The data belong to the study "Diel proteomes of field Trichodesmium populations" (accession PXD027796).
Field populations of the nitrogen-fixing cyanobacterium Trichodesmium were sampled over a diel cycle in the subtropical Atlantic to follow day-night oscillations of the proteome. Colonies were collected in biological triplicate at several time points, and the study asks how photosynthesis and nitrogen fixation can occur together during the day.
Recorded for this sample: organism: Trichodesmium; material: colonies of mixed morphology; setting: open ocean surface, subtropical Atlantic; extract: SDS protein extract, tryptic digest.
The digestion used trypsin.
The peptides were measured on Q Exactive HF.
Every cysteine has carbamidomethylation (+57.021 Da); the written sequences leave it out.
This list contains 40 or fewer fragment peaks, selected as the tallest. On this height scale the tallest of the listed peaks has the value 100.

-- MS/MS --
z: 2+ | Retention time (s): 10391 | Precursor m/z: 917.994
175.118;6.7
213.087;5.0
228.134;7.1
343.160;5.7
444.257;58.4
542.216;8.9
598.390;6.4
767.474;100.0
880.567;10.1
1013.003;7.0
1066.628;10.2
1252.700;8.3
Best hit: LNPDGSGQWIPLIPATR [good]
Modifications: none | Molecular formula: C83H131N23O24 | Monoisotopic mass: 1833.9737 Da | Share of listed intensity explained: 88% | Neutral mass: 1833.973 Da
Fragment matches:
767.47 → y7
444.26 → y4
1066.63 → y9
880.57 → y8
542.22 → int. PDGSGQ
228.13 → b2
175.12 → y1
213.09 → int. PD